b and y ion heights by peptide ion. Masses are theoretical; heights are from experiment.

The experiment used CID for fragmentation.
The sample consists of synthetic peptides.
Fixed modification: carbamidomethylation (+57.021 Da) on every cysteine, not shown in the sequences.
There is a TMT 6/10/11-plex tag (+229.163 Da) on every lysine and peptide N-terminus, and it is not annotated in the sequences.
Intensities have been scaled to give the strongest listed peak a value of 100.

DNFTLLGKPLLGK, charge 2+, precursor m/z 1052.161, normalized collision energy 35
345.197 10 b1+
376.276 18 y1+
433.297 13 y2+
459.240 6 b2+
546.381 13 y3+
557.392 3 y6++
585.902 8 y7++
606.308 7 b3+
642.444 7 y8++
659.465 5 y4+
674.405 8 b8++
698.986 4 y9++
707.356 21 b4+
722.932 3 b9++
749.510 10 y10++
756.518 98 y5+
779.474 16 b10++
820.440 42 b5+
823.044 11 y11++
836.016 14 b11++
864.527 8 b12++
880.066 100 y12++
933.524 47 b6+
990.546 18 b7+
1113.776 11 y6+
1170.797 75 y7+
1283.881 28 y8+
1347.804 57 b8+
1396.966 14 y9+
1444.856 2 b9+
1498.013 11 y10+
1557.940 7 b10+
1645.082 4 y11+
1671.025 13 b11+
1728.046 5 b12+
1759.125 10 y12+

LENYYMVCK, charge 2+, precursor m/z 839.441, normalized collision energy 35
343.254 39 b1+
376.276 67 y1+
472.297 60 b2+
536.306 100 y2+
586.340 59 b3+
603.796 2 y7++
635.375 52 y3+
668.317 5 y8++
749.403 79 b4+
766.415 78 y4+
912.466 77 b5+
929.479 88 y5+
1043.507 88 b6+
1092.542 48 y6+
1142.575 72 b7+
1206.585 78 y7+
1302.606 29 b8+
1335.627 67 y8+

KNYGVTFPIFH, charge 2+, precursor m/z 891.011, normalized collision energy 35
303.145 10 y2+
416.229 1 y3+
510.816 4 b5++
513.282 25 y4+
561.340 14 b6++
587.428 3 b1+
634.874 62 b7++
660.350 5 y5+
683.400 18 b8++
701.471 3 b2+
739.942 100 b9++
761.398 7 y6+
813.476 92 b10++
860.466 6 y7+
864.534 5 b3+
917.488 2 y8+
921.556 4 b4+
1020.624 17 b5+
1080.551 1 y9+
1121.672 18 b6+
1194.594 2 y10+
1268.740 52 b7+
1365.793 1 b8+
1478.877 20 b9+
1625.946 17 b10+

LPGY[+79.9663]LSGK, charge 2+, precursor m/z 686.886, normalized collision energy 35
343.254 49 b1+
376.276 3 y1+
433.297 6 y2+
497.328 2 b3+
515.762 24 y7++
520.329 6 y3+
633.413 4 y4+
740.358 2 b4+
853.442 2 b5+
876.443 2 y5+
933.464 10 y6+
997.496 1 b7+
1030.517 100 y7+

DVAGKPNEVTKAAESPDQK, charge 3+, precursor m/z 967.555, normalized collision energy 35
345.197 9 b1+
376.276 8 y1+
444.266 4 b2+
465.295 2 b5++
504.334 40 y2+
513.821 1 b6++
515.303 4 b3+
570.843 3 b7++
572.324 3 b4+
619.361 3 y3+
635.364 7 b8++
684.898 4 b9++
716.414 24 y4+
735.422 3 b10++
766.938 7 y10++
803.446 28 y5+
816.472 14 y11++
880.993 6 y12++
914.051 29 b11++
929.582 30 b5+
932.489 13 y6+
938.015 4 y13++
949.569 37 b12++
985.088 20 b13++
986.541 15 y14++
1003.526 15 y7+
1026.635 7 b6+
1049.609 51 b14++
1074.563 12 y8+
1093.125 23 b15++
1140.678 3 b7+
1141.652 4 b16++
1165.170 3 y15++
1193.681 7 y16++
1199.165 100 b17++
1229.199 11 y17++
1263.194 6 b18++
1269.720 6 b8+
1278.734 10 y18++
1368.789 3 b9+
1431.821 2 y9+
1469.836 5 b10+
1532.868 3 y10+
1631.937 1 y11+
1760.979 1 y12+
1972.075 2 y14+

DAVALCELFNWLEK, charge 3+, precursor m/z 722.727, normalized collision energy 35
376.276 57 y1+
402.744 5 y4++
416.234 2 b2+
459.766 8 y5++
505.318 100 y2+
515.303 9 b3+
533.300 6 y6++
586.340 9 b4+
589.842 3 y7++
618.402 71 y3+
699.424 22 b5+
790.921 2 y10++
804.482 22 y4+
859.455 5 b6+
918.525 20 y5+
988.497 12 b7+
1065.593 6 y6+
1101.581 12 b8+
1248.650 9 b9+
1362.693 6 b10+

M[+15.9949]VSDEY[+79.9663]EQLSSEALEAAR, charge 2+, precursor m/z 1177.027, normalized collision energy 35
377.206 15 b1+
446.236 30 y4+
476.274 31 b2+
559.320 31 y5+
563.306 13 b3+
630.357 71 y6+
652.328 4 y12++
678.333 66 b4+
759.400 32 y7+
773.843 6 y13++
807.376 24 b5+
838.364 4 y14++
846.432 49 y8+
895.878 5 y15++
933.464 100 y9+
939.394 2 y16++
988.928 12 y17++
1046.548 45 y10+
1050.405 19 b6+
1179.448 5 b7+
1303.649 21 y12+
1307.506 24 b8+
1420.590 40 b9+
1507.623 11 b10+
1546.678 35 y13+
1594.655 1 b11+
1675.721 54 y14+
1723.697 10 b12+
1790.748 14 y15+
1794.734 7 b13+
1877.780 36 y16+
1907.818 12 b14+
1976.849 19 y17+

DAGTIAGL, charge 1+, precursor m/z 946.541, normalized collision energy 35
345.197 13 b1+
416.234 11 b2+
473.256 13 b3+
574.303 64 b4+
687.387 83 b5+
758.425 100 b6+
815.446 43 b7+